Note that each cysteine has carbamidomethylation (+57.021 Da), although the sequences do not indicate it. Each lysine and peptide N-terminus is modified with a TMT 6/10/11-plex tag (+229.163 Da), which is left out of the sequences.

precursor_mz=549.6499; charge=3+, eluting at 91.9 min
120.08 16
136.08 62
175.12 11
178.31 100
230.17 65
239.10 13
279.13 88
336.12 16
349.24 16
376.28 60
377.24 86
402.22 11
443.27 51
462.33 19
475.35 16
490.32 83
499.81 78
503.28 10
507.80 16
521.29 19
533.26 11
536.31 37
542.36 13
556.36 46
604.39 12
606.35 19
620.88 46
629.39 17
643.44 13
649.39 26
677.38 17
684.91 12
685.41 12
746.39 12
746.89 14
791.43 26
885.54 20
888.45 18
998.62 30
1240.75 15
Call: RLDSLALLEQPY - 0.70
Observed mass: 1645.928 Da
Fragment matches:
mz,ion
136.08,imm(Y)
230.17,whole tag
279.13,y2
443.27,b6(2+)
499.81,b7(2+)
556.36,b8(2+)
620.88,b9(2+)
684.91,b10(2+)
685.41,b10(2+) isotope
885.54,b6
998.62,b7
1240.75,b9

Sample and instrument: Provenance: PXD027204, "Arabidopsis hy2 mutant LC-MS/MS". Species of origin: Arabidopsis thaliana. Experimental condition: strain: Col-4; material: seedlings; genotype: wild type; medium: half-strength Murashige and Skoog, 1% sucrose, agar; fraction: 5. Peptides were generated by digestion with trypsin. Fragmentation: HCD; instrument: Orbitrap Fusion Lumos.